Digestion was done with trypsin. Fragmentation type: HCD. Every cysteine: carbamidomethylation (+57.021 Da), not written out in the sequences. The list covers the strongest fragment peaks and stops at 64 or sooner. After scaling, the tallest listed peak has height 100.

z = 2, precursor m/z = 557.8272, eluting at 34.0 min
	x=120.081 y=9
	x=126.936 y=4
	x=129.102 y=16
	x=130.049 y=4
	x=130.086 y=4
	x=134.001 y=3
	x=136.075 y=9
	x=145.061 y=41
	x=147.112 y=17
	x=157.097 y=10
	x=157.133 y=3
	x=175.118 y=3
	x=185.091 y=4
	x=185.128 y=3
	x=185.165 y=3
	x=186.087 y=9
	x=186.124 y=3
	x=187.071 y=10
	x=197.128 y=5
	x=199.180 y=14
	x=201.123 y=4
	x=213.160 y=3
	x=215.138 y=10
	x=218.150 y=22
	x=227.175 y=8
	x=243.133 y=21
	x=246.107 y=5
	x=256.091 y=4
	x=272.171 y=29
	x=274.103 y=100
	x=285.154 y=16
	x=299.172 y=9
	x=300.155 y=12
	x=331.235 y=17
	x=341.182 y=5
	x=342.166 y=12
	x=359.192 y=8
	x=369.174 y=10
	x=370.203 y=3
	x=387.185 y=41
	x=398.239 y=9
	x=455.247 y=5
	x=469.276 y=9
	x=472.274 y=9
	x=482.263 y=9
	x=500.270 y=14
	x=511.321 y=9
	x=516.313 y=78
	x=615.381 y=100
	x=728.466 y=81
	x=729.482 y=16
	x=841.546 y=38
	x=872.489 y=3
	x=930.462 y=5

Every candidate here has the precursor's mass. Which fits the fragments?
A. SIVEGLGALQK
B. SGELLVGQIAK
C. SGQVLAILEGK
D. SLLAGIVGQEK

The answer is B. Looking at matched b and y ions, we get 3 for A, 11 for B, 2 for C and 2 for D.

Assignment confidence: 0.99
Assigned peaks: 274.103 b3 | 615.381 y6 | 728.466 y7 | 516.313 y5 | 145.061 b2 | 387.185 b4 | 841.546 y8 | 218.150 y2 | 243.133 internal-EL | 331.235 y3 | 147.112 y1 | 285.154 internal-VGQ | 129.102 y1-H2O | 199.180 internal-LL-CO | 500.270 b5 | 300.155 internal-GEL | 187.071 internal-GE | 369.174 b4-H2O | 157.097 internal-VG | 215.138 internal-EL-CO | 482.263 b5-H2O | 398.239 internal-LVGQ | 472.274 a5 | 299.172 internal-GQI | 186.087 internal-GQ | 227.175 internal-LL | 359.192 a4 | 246.107 a3 | 130.086 y1-NH3 | 256.091 b3-H2O | 201.123 y2-NH3 | 213.160 internal-LV | 185.165 internal-LV-CO | 157.133 internal-IA-CO | 185.128 internal-IA